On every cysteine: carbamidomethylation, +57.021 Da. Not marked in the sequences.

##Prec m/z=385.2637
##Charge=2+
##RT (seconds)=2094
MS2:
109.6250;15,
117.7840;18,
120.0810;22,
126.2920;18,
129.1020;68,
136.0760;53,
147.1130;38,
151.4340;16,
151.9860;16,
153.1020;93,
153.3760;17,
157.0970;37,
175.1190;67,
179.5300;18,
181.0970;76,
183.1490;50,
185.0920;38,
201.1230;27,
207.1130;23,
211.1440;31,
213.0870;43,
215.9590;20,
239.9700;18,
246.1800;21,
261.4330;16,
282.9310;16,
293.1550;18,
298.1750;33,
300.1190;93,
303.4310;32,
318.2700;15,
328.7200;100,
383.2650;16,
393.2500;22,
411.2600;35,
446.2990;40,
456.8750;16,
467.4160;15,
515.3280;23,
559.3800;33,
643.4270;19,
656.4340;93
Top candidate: IPLSLVK, fairly confident / LPLLSVK, doubtful
Another sequence also explains some of the peaks.
Theoretical neutral mass: 768.5109 Da; Precursor error: +2.5 ppm; Bond coverage: 6 of 6; Precursor neutral mass: 768.513 Da
Identified fragments (best match): 328.7200 y6^2 | 656.4340 y6 | 129.1020 y1-H2O | 183.1490 a2 | 446.2990 y4 | 147.1130 y1 | 411.2600 b4 | 298.1750 internal PLS | 559.3800 y5 | 211.1440 b2 | 393.2500 b4-H2O | 246.1800 y2 | 383.2650 a4

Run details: Organisms in this study: Homo sapiens and Mycobacterium tuberculosis H37Rv. Recorded for this sample: material: exhaled breath condensate; extract: total protein, trypsin digest. The protease used was trypsin. Recorded on Q Exactive HF-X.